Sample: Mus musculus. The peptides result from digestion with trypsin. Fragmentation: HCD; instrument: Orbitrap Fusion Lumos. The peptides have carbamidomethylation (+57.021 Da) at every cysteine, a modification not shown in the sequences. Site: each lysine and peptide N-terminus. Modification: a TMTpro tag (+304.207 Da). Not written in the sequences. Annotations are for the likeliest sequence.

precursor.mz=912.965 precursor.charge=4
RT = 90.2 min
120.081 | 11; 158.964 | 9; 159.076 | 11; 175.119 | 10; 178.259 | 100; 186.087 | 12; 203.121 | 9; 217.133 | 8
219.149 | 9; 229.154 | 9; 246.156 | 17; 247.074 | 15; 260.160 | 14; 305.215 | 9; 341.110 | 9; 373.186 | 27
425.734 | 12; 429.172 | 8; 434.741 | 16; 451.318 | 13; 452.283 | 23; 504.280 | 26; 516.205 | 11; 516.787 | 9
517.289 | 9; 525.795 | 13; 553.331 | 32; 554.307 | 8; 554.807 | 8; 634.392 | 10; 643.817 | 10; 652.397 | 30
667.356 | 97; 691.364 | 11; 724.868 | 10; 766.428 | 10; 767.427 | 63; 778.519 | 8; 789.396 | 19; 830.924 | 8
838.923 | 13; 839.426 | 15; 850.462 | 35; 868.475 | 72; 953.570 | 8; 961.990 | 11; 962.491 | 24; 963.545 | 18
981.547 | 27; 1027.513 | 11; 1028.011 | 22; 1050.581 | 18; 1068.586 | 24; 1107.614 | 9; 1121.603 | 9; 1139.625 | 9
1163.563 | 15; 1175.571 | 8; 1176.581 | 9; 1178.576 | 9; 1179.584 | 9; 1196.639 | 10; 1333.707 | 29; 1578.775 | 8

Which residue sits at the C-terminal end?
R, that is, arginine.

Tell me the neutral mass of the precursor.
It comes to 3647.831 Da, via (m/z − 1.00728) × 4.

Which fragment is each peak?
120.08	Imm-F
159.08	internal SA
175.12	y1
186.09	internal GQ
246.16	y2
305.22	tag ion
452.28	b1
516.79	y6-H2O²⁺
517.29	y6-NH3²⁺
525.80	y6²⁺
553.33	b2
554.31	y7²⁺
554.81	y7²⁺ iso1
634.39	b3-H2O
652.40	b3
667.36	y9²⁺
724.87	y10²⁺
767.43	b4
789.40	y11²⁺
838.92	y12²⁺
839.43	y12²⁺ iso1
850.46	b5-H2O
868.48	b5
961.99	y14²⁺
962.49	y14²⁺ iso1
963.55	b6-H2O
981.55	b6
1027.51	y15²⁺
1028.01	y15²⁺ iso1
1050.58	y6
1068.59	b7
1107.61	y7
1121.60	b8-H2O
1139.63	b8
1196.64	b9
1333.71	y9
1578.78	b13-NH3

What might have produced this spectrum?
FTVDTISAGQGDVMVFVEDPEGNKEEAR (near certain)

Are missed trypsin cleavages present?
Total missed: 1 (after K24).